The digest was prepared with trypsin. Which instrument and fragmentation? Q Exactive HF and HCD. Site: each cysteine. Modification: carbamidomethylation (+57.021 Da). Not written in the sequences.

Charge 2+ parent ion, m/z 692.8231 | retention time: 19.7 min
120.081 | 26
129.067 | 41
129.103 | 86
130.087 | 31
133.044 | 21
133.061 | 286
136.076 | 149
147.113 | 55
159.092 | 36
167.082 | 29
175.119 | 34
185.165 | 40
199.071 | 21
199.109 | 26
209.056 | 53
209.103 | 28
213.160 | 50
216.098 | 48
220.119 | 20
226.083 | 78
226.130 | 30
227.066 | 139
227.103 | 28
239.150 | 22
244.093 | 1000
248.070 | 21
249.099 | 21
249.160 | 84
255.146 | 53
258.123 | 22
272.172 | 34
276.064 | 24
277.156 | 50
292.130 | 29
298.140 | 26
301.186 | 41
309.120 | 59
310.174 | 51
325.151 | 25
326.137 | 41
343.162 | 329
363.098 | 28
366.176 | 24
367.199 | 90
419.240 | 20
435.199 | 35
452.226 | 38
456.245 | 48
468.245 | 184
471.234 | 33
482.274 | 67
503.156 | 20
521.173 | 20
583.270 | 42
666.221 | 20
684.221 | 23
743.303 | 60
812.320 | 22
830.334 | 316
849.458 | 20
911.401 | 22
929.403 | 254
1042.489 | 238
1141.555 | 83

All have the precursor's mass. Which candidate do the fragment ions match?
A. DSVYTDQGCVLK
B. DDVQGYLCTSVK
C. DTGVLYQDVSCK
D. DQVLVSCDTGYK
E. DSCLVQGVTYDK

Candidate D: DQVLVSCDTGYK. Series b and y, matched ions: 1 for A, 1 for B, 1 for C, 13 for D and 2 for E.

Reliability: secure, 99%
Fragment annotation: y1-H2O 129.103, y1-NH3 130.087, imm(C(cam)) 133.044, imm(Y) 136.076, y1 147.113, internal-VL-CO 185.165, internal-VL 213.160, a2 216.098, b2-H2O 226.083, b2-NH3 227.066, b2 244.093, internal-SC 248.070, internal-CD 276.064, y2 310.174, b3-H2O 325.151, b3-NH3 326.137, b3 343.162, internal-SCD 363.098, y3 367.199, b4 456.245, y4 468.245, y5 583.270, y6 743.303, y7-H2O 812.320, y7 830.334, y8-H2O 911.401, y8 929.403, y9 1042.489, y10 1141.555